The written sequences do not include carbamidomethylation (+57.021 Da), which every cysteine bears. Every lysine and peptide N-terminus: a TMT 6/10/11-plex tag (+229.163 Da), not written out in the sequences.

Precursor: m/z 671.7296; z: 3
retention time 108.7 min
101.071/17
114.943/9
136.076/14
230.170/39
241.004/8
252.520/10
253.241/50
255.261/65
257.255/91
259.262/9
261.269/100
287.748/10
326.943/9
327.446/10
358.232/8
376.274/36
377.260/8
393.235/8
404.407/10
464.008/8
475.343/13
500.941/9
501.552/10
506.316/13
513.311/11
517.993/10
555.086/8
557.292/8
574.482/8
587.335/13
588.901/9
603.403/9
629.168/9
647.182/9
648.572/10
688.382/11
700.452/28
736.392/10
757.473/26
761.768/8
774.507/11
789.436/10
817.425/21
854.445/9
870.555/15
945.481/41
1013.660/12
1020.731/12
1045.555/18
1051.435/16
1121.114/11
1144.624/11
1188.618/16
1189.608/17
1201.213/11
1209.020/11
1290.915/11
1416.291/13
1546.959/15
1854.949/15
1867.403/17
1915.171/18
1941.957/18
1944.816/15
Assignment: TQQTEQVVLGPQVK
Assignment confidence: 0.99
Competing matches: none in contention
Mods: only the fixed ones | Molecular formula: C83[13C]8H155N21[15N]2O27 | Calculated monoisotopic mass: 2012.1672 Da | Precursor mass error: -0.1 ppm | Explained intensity: 24% | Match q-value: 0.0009 | Taxon: Mytilus galloprovincialis | Neutral mass: 2012.167 Da | Residues the ladder does not order: T1-Q3
Peaks accounted for:
945.481,b6
230.170,cleaved tag
376.274,y1
700.452,y4
757.473,y5
817.425,b5
101.071,imm. Q
870.555,y6
587.335,b3
475.343,y2
688.382,b4
603.403,y3

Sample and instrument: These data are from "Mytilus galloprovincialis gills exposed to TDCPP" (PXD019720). Species of origin: Mytilus galloprovincialis. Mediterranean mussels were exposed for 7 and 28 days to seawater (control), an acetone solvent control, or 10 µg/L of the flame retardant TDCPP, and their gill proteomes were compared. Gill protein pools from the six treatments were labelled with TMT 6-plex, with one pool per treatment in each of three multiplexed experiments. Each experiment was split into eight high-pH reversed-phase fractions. Conditions of this sample: run type: fraction series; material: gills; mixed conditions: control, solvent control (acetone) and TDCPP 10 µg/L at 7 and 28 days; extract: high pH reversed-phase peptide fraction; fraction: fraction 5. The digestion used trypsin. Note that the instrument was LTQ Orbitrap Elite.